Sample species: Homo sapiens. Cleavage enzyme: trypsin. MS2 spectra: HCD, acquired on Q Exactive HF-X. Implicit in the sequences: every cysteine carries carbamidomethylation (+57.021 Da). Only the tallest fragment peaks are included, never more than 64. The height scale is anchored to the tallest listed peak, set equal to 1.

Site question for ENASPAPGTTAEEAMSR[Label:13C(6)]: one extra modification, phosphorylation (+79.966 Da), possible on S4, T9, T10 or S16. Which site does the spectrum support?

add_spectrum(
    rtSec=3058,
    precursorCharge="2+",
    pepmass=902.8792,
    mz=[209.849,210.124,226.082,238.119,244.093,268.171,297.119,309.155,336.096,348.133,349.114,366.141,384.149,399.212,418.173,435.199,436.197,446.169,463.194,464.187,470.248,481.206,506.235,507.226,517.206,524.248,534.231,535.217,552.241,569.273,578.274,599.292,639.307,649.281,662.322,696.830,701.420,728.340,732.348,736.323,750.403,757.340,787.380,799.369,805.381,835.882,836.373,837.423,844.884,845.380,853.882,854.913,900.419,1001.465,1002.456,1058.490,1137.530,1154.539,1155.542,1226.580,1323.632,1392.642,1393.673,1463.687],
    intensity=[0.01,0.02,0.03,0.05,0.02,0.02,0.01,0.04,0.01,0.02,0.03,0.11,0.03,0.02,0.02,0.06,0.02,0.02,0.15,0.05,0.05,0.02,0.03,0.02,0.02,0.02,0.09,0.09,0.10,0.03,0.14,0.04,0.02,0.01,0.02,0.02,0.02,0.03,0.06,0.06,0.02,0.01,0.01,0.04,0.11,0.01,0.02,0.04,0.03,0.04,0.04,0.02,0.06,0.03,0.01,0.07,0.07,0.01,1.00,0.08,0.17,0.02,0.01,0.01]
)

site: S4 | peptide: ENAS[Phospho]PAPGTTAEEAMSR[Label:13C(6)]. Localization to S4 is in line with y11²⁺ at 578.274, y11 at 1155.542 and y13 at 1323.632; localization to T9 is not. The signal assigned to y11²⁺ at 578.274, y11 at 1155.542 and y13 at 1323.632 is compatible with S4 and not with T10. Localization to S4 is in line with y11²⁺ at 578.274, y11 at 1155.542 and y13 at 1323.632; localization to S16 is not.

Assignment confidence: 99%
Peak identities: y2 268.171, y3 399.212, y4 470.248, y5 599.292, y6 728.340, y7 799.369, y8 900.419, y9 1001.465, y10 1058.490, y11 1155.542, y11²⁺ 578.274, y12 1226.580, y13 1323.632, y13²⁺ 662.322, b2 244.093, y11-H2O 1137.530, y11-H2O²⁺ 569.273, y14-H3PO4 1392.642, y14-H3PO4²⁺ 696.830, y15-H3PO4 1463.687, y15-H3PO4²⁺ 732.348, b2-H2O 226.082, b3-H2O 297.119, b4-H3PO4 384.149, b5-H3PO4 481.206, b6-H3PO4 552.241, int(AS[Phospho]P) 336.096